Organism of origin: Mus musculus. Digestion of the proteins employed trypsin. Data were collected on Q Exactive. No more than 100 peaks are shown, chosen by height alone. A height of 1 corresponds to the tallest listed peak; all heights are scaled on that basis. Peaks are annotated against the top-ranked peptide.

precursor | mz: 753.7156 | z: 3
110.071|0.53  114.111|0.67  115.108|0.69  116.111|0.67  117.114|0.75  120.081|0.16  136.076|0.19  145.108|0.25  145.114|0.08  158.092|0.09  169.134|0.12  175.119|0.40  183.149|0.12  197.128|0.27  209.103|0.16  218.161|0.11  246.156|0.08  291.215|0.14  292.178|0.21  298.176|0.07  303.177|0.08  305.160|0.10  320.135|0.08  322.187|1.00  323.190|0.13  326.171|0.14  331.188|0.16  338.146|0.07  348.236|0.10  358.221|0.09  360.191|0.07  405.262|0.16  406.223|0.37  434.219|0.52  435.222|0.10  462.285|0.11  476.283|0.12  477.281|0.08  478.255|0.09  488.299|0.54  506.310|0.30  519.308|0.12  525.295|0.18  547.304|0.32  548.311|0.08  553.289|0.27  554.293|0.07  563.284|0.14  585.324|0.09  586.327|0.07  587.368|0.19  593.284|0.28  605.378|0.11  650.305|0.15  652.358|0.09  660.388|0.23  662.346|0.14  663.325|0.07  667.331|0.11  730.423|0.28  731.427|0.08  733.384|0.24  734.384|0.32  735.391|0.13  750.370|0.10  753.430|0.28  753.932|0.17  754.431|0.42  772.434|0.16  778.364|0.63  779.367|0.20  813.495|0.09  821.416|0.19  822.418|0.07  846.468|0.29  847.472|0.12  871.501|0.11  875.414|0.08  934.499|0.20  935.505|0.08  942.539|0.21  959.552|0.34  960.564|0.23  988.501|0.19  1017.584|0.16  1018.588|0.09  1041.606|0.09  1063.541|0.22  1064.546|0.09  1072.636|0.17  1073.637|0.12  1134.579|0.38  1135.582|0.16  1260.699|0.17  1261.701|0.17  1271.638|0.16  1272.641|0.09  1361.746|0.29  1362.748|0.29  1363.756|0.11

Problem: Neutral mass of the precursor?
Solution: Subtract 1.00728 from the m/z and multiply the result by 3: 2258.125 Da.

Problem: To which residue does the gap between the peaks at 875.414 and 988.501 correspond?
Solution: Subtraction gives 113.087, which matches the residue mass of leucine or isoleucine (L/I) (113.084).

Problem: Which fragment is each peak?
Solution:
m/z 110.071: imm H
m/z 114.111: tag reporter
m/z 115.108: tag reporter
m/z 116.111: tag reporter
m/z 117.114: tag reporter
m/z 120.081: imm F
m/z 145.108: cleaved tag
m/z 158.092: y1-17
m/z 175.119: y1
m/z 298.176: int(LSP)
m/z 305.160: y2-17
m/z 320.135: int(HAE-18)
m/z 322.187: y2
m/z 323.190: y2 13C
m/z 331.188: b1
m/z 338.146: int(HAE)
m/z 478.255: b2
m/z 563.284: b8^2
m/z 593.284: b3
m/z 650.305: b4
m/z 663.325: b10^2
m/z 734.384: y6
m/z 735.391: y6 13C
m/z 750.370: a5
m/z 778.364: b5
m/z 779.367: b5 13C
m/z 821.416: y7
m/z 822.418: y7 13C
m/z 875.414: b6
m/z 934.499: y8
m/z 935.505: y8 13C
m/z 988.501: b7
m/z 1063.541: y9
m/z 1064.546: y9 13C
m/z 1134.579: y10
m/z 1135.582: y10 13C
m/z 1271.638: y11
m/z 1272.641: y11 13C

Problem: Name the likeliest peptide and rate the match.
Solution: (itraq4)-WFN(deam)GQPIHAELSPVTDFR (prob. 0.99)

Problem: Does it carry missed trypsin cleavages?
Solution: There are none.

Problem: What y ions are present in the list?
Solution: y1, y2, y6, y7, y8, y9, y10 and y11.